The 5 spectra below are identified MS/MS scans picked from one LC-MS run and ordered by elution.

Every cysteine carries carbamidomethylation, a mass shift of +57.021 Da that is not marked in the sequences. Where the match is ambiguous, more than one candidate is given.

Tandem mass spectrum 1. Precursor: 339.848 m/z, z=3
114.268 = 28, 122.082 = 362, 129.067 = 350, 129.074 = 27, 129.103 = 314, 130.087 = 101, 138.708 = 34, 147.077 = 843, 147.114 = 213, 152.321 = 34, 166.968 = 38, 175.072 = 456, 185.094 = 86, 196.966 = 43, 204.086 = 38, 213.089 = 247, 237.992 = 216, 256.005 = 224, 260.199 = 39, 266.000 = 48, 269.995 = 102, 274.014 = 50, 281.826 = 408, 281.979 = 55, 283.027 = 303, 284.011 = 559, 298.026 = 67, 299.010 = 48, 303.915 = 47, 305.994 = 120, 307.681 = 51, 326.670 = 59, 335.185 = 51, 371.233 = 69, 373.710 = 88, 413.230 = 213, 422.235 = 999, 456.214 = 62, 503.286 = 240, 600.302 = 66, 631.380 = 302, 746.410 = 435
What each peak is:
| m/z | ion |
|---|---|
| 422.24 | y7++ |
| 147.08 | a2+ |
| 175.07 | b2+ |
| 746.41 | y6+ |
| 281.83 | y7+++ |
| 129.10 | y1-H2O+ |
| 631.38 | y5+ |
| 213.09 | PD internal |
| 503.29 | y4+ |
| 147.11 | y1+ |
| 413.23 | y7-H2O++ |
| 130.09 | y1-NH3+ |
| 373.71 | y6++ |
| 185.09 | SP internal |
| 371.23 | y3-NH3+ |
| 456.21 | PDKD internal |
| 307.68 | y5-NH3++ |
| 260.20 | y2+ |
Putative IDs: {"SSPDKDQIK": 0.99}

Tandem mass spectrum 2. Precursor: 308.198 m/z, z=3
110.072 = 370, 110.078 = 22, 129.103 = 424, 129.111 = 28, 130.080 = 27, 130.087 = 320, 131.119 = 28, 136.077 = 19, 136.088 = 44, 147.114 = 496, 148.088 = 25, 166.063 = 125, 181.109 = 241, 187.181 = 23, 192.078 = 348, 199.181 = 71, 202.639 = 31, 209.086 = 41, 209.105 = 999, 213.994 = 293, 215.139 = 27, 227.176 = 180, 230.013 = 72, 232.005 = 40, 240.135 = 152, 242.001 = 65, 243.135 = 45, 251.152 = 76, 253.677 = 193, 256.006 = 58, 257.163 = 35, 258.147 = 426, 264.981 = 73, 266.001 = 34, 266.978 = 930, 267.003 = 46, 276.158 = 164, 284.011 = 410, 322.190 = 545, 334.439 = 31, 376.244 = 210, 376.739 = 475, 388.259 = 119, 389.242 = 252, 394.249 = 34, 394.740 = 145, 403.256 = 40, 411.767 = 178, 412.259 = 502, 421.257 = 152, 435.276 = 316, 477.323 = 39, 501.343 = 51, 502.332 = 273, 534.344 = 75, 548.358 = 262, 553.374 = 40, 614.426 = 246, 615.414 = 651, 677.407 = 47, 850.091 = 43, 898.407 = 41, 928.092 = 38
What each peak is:
| m/z | ion |
|---|---|
| 615.41 | y5+ |
| 322.19 | AHL internal |
| 412.26 | y7++ |
| 147.11 | y1+ |
| 376.74 | y6++ |
| 258.15 | y2-H2O+ |
| 129.10 | y1-H2O+ |
| 110.07 | imm H |
| 130.09 | y1-NH3+ |
| 435.28 | AHLL internal |
| 502.33 | y4+ |
| 389.24 | y3+ |
| 276.16 | y2+ |
| 421.26 | b4+ |
| 534.34 | b5+ |
| 477.32 | HLLL internal |
Putative IDs: {"VAHLLLQ[+0.9840]K": 0.99}

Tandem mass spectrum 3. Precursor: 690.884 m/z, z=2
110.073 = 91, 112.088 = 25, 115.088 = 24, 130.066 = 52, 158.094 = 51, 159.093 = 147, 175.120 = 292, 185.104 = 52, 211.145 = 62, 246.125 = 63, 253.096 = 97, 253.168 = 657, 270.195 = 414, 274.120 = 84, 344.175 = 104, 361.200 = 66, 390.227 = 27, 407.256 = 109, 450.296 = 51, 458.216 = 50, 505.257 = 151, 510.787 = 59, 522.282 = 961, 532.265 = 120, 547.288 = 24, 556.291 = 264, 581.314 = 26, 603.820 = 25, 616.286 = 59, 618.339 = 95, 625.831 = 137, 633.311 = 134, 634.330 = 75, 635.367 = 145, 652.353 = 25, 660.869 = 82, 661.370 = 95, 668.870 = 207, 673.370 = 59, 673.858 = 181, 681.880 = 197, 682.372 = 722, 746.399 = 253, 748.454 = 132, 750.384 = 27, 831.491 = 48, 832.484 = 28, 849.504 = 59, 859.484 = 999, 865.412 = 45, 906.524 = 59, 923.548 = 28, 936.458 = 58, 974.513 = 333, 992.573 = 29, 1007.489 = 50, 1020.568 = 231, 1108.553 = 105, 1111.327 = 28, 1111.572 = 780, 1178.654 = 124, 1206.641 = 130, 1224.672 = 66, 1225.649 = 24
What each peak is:
| m/z | ion |
|---|---|
| 859.48 | y7+ |
| 522.28 | b4+ |
| 1111.57 | y9+ |
| 682.37 | p-NH3++ |
| 253.17 | b2-NH3+ |
| 270.20 | b2+ |
| 974.51 | y8+ |
| 175.12 | y1+ |
| 556.29 | y9++ |
| 746.40 | y6+ |
| 1020.57 | b9+ |
| 681.88 | p-H2O++ |
| 505.26 | b4-NH3+ |
| 159.09 | imm W |
| 635.37 | b5+ |
| 625.83 | y10-NH3++ |
| 633.31 | y5+ |
| 748.45 | b6+ |
| 1206.64 | b10+ |
| 1178.65 | a10+ |
| 532.27 | y4+ |
| 407.26 | b3+ |
| 344.18 | y2-NH3+ |
| 253.10 | HD internal |
| 618.34 | b5-NH3+ |
| 110.07 | imm H |
| 361.20 | y2+ |
| 906.52 | b8+ |
| 849.50 | b7+ |
| 510.79 | b9++ |
| 616.29 | y5-NH3+ |
| 158.09 | y1-NH3+ |
| 458.22 | y3-NH3+ |
| 831.49 | b7-H2O+ |
| 992.57 | a9+ |
| 832.48 | b7-NH3+ |
| 390.23 | b3-NH3+ |
| 603.82 | b10++ |
| 112.09 | imm R-NH3 |
| 547.29 | y9-H2O++ |
Putative IDs: {"IRHDILTGNWR": 0.99}

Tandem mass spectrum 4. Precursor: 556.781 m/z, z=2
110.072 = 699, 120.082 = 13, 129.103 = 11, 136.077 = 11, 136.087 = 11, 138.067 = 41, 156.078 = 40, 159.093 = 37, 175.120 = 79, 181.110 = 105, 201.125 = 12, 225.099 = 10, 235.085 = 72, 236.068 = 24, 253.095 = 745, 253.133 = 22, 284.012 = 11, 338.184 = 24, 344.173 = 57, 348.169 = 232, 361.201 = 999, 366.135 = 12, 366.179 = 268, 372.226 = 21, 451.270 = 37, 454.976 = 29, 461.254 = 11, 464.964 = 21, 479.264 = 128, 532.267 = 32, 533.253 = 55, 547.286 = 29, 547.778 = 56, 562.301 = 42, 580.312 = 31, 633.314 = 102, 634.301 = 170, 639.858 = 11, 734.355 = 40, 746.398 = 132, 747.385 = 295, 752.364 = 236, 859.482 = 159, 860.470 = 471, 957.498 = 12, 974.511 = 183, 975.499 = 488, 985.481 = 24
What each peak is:
| m/z | ion |
|---|---|
| 361.20 | y2+ |
| 253.10 | b2+ |
| 110.07 | imm H |
| 975.50 | y8+ |
| 860.47 | y7+ |
| 747.39 | y6+ |
| 366.18 | b3+ |
| 752.36 | b7+ |
| 348.17 | b3-H2O+ |
| 634.30 | y5+ |
| 479.26 | b4+ |
| 175.12 | y1+ |
| 235.09 | b2-H2O+ |
| 344.17 | y2-NH3+ |
| 547.78 | p-H2O++ |
| 533.25 | y4+ |
| 562.30 | b5-H2O+ |
| 734.36 | b7-H2O+ |
| 159.09 | imm W |
| 451.27 | a4+ |
| 580.31 | b5+ |
| 338.18 | a3+ |
| 461.25 | b4-H2O+ |
| 225.10 | a2+ |
Putative IDs: {"HDILTGN[+0.9840]WR": 0.99}

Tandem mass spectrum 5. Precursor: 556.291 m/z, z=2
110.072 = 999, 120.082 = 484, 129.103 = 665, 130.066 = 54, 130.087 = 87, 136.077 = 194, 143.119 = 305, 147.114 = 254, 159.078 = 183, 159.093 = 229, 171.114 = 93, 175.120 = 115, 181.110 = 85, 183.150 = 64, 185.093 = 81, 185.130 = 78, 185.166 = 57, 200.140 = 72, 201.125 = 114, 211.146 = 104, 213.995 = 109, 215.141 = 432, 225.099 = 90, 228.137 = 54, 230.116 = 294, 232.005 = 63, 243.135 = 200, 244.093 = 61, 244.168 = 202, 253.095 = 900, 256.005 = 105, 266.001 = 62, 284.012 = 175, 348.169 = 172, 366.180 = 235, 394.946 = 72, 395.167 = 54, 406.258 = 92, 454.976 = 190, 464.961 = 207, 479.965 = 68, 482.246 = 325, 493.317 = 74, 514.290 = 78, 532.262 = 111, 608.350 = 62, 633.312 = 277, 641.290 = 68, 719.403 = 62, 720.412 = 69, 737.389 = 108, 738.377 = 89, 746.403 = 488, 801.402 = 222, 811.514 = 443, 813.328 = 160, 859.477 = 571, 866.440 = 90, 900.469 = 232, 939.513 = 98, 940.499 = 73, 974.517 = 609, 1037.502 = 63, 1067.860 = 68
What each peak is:
| m/z | ion |
|---|---|
| 110.07 | imm H |
| 253.10 | b2+ |
| 974.52 | y8+ |
| 859.48 | y7+ |
| 746.40 | y6+ |
| 633.31 | y5+ |
| 366.18 | b3+ |
| 159.09 | imm W |
| 348.17 | b3-H2O+ |
| 175.12 | y1+ |
| 532.26 | y4+ |
| 225.10 | a2+ |
Putative IDs: {"HDILTGNWR": 0.99}

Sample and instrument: The sample originates from Homo sapiens. Digestion of the proteins employed trypsin. The method of fragmentation was HCD.